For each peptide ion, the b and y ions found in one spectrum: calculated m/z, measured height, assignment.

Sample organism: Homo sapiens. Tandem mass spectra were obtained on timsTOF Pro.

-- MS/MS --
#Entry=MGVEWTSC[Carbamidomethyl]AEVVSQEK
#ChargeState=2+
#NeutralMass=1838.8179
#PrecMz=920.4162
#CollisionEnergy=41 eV
[1423.652,67%] [y12];
[1250.518,7%] [b11];
[1237.573,55%] [y11];
[1136.525,65%] [y10];
[1049.493,77%] [y9];
[951.370,43%] [b8];
[889.463,39%] [y8];
[818.425,67%] [y7];
[704.307,30%] [b6];
[689.383,38%] [y6];
[603.260,57%] [b5];
[590.314,100%] [y5];
[491.246,92%] [y4];
[417.180,31%] [b4]

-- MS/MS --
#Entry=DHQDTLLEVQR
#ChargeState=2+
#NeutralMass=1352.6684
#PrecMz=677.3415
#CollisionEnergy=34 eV
[1101.590,77%] [y9];
[973.531,35%] [y8];
[952.437,66%] [b8];
[858.504,82%] [y7];
[823.394,55%] [b7];
[757.457,54%] [y6];
[710.310,69%] [b6];
[644.373,26%] [y5];
[597.226,61%] [b5];
[531.289,74%] [y4];
[496.179,89%] [b4];
[381.152,94%] [b3];
[253.093,100%] [b2]

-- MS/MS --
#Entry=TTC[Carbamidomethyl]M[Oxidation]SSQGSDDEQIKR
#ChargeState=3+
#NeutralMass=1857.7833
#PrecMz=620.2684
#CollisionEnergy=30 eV
[1349.629,8%] [y12];
[1262.597,49%] [y11];
[1047.506,25%] [y9];
[990.485,45%] [y8];
[903.453,39%] [y7];
[879.375,53%] [y15²⁺];
[828.851,100%] [y14²⁺];
[812.291,30%] [b7];
[788.426,62%] [y6];
[748.836,66%] [y13²⁺];
[675.318,71%] [y12²⁺];
[631.802,94%] [y11²⁺];
[416.298,78%] [y3];
[394.717,87%] [y6²⁺]

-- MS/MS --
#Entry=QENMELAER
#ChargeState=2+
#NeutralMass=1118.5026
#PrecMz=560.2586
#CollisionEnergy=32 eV
[991.451,40%] [y8];
[862.409,64%] [y7];
[748.366,58%] [y6];
[617.325,100%] [y5];
[488.283,86%] [y4];
[375.199,55%] [y3]

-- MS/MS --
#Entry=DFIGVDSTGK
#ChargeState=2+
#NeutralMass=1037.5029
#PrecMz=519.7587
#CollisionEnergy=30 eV
[776.415,61%] [y8];
[663.331,100%] [y7];
[606.309,31%] [y6];
[507.241,31%] [y5];
[392.214,32%] [y4];
[305.182,38%] [y3];
[263.103,47%] [b2]

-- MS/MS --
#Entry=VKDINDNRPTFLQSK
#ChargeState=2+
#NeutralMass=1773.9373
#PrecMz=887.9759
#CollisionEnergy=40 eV
[1547.781,20%] [y13];
[1319.670,42%] [y11];
[1205.627,33%] [y10];
[1090.600,44%] [y9];
[976.557,45%] [y8];
[820.456,24%] [y7];
[723.404,19%] [y6];
[685.352,69%] [b6];
[475.287,100%] [y4];
[362.203,92%] [y3]

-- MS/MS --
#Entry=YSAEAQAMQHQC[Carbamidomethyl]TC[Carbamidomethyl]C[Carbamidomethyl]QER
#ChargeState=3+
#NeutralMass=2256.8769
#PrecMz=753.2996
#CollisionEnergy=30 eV
[1406.536,63%] [y10];
[1141.418,45%] [y8];
[1004.398,72%] [y16²⁺];
[968.880,74%] [y15²⁺];
[904.358,39%] [y14²⁺];
[868.840,86%] [y13²⁺];
[804.810,63%] [y12²⁺];
[769.292,100%] [y11²⁺];
[752.281,26%] [y5];
[721.315,28%] [b7];
[650.278,52%] [b6];
[592.251,58%] [y4];
[571.213,94%] [y8²⁺];
[522.219,95%] [b5];
[451.182,71%] [b4]

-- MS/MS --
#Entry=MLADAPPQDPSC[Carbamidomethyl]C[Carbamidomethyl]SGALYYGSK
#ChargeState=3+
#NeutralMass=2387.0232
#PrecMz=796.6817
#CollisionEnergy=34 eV
[1265.529,59%] [y11];
[1105.498,33%] [y10];
[945.468,20%] [y9];
[943.906,62%] [y17²⁺];
[939.424,47%] [b9];
[858.436,55%] [y8];
[730.377,100%] [y6];
[725.310,32%] [y13²⁺];
[696.339,39%] [b7];
[617.293,74%] [y5];
[502.233,61%] [b5]

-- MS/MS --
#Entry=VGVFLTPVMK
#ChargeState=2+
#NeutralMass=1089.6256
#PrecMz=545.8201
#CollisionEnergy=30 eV
[991.565,38%] [y9];
[835.475,63%] [y7];
[688.406,100%] [y6];
[575.322,57%] [y5];
[474.274,51%] [y4];
[403.234,49%] [b4]

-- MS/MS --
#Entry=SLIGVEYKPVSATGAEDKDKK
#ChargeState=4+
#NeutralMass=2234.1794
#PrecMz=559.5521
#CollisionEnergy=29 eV
[991.505,41%] [y9];
[932.986,89%] [y17²⁺];
[890.458,65%] [y8];
[883.452,31%] [y16²⁺];
[833.436,22%] [y7];
[633.357,100%] [y5];
[575.291,69%] [y11²⁺];
[275.208,66%] [y2]

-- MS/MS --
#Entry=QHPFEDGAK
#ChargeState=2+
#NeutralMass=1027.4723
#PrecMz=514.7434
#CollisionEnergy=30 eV
[900.421,38%] [y8];
[763.362,100%] [y7];
[666.309,10%] [y6];
[639.289,42%] [b5];
[519.241,32%] [y5];
[390.198,17%] [y4]

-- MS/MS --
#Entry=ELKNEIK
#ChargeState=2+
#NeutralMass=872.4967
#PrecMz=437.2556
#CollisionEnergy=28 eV
[744.461,28%] [y6];
[727.398,20%] [b6];
[631.377,29%] [y5];
[614.314,21%] [b5];
[503.282,100%] [y4];
[485.272,32%] [b4];
[389.239,40%] [y3];
[371.229,54%] [b3]